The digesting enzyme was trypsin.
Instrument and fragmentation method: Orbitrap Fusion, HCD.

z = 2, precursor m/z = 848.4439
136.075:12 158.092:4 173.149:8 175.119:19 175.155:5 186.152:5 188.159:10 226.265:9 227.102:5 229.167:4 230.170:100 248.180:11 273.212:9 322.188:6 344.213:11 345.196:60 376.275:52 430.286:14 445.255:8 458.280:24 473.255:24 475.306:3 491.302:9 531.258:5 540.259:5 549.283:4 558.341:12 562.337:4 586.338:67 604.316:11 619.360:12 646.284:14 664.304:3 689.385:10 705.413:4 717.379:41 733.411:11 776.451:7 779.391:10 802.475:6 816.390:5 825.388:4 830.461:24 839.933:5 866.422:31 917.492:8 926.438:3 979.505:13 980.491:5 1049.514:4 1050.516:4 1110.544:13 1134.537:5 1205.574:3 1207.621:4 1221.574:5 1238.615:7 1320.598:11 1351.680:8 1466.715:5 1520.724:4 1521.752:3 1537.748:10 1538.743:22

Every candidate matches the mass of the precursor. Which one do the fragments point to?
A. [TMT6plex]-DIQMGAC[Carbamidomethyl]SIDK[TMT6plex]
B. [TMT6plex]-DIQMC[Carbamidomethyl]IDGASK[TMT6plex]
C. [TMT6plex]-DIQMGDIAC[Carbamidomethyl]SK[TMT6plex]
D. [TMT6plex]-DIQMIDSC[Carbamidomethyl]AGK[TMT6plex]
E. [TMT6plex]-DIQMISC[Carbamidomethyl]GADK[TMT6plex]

E ([TMT6plex]-DIQMISC[Carbamidomethyl]GADK[TMT6plex]). Compare the matched b and y ions: 12 for A, 10 for B, 10 for C, 12 for D and 18 for E.

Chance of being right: 0.99
Explained peaks: cleaved tag 230.17 | b3+ 586.34 | b1+ 345.20 | y1+ 376.28 | b4+ 717.38 | y6+ 866.42 | b2+ 458.28 | b5+ 830.46 | a2+ 430.29 | y8+ 1110.54 | y7+ 979.51 | a3+ 558.34 | y4+ 619.36 | b10+ 1320.60 | a4+ 689.39 | y5+ 779.39 | y2+ 491.30 | y10+ 1351.68 | b6+ 917.49 | y9-NH3+ 1221.57 | p-NH3++ 839.93 | b8+ 1134.54 | y3+ 562.34 | b9+ 1205.57